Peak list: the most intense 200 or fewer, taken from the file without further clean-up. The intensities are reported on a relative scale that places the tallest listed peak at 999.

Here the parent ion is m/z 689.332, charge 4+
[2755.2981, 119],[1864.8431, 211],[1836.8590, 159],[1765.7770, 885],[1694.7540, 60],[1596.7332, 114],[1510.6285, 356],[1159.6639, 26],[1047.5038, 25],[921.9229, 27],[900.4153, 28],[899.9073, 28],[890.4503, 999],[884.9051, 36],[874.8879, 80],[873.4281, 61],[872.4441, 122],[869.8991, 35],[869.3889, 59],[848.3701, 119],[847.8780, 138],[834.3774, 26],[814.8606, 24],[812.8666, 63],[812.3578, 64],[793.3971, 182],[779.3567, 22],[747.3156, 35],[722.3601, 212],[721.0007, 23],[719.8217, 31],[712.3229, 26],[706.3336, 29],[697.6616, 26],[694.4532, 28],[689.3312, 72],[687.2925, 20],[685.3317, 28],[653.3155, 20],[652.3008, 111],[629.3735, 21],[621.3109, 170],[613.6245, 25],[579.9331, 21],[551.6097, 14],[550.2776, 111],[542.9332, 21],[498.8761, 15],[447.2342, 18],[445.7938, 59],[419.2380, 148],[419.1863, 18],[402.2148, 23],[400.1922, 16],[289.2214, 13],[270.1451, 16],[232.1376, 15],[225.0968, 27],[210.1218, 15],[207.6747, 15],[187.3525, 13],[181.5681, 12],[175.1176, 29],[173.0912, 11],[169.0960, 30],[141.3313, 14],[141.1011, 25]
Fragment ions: int PA-CO = 141.10 | int PA = 169.10 | int AT = 173.09 | y1 = 175.12 | y3²⁺ = 210.12 | b2 = 225.10 | int PAT = 270.15 | b7²⁺ = 400.19 | y3-NH3 = 402.21 | y3 = 419.24 | y4 = 550.28 | y5 = 621.31 | b6 = 652.30 | precursor⁴⁺ = 689.33 | y6 = 722.36 | y7 = 793.40 | b14²⁺ = 812.36 | b14²⁺ iso1 = 812.87 | b15²⁺ = 847.88 | y8-H2O = 872.44 | y8-NH3 = 873.43 | b16-NH3²⁺ = 874.89 | y8 = 890.45 | y17²⁺ = 921.92 | b13 = 1510.63 | b15 = 1694.75 | b16 = 1765.78 | a17 = 1836.86 | b17 = 1864.84
Possible sequences:
1. HSQDLAFLSMLNDIAAVPATAMPFR, carrying a calcium ion in place of two protons (+37.947 Da) at an undetermined site - highly likely
Taxon: Homo sapiens

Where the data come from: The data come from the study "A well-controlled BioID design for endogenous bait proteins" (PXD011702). The sample is from Homo sapiens. Sample details: strain: HCT116; material: cells; treatment: doxorubicin and biotin; dose: doxorubicin 1 µM; biotin 50 µM; time: 24 h; medium: McCoy's 5A with dialyzed FBS; extract: streptavidin enrichment of biotinylated proteins. The digesting enzyme was trypsin. The instrument was Q Exactive. Note that fragments of known charge are reported as if singly charged.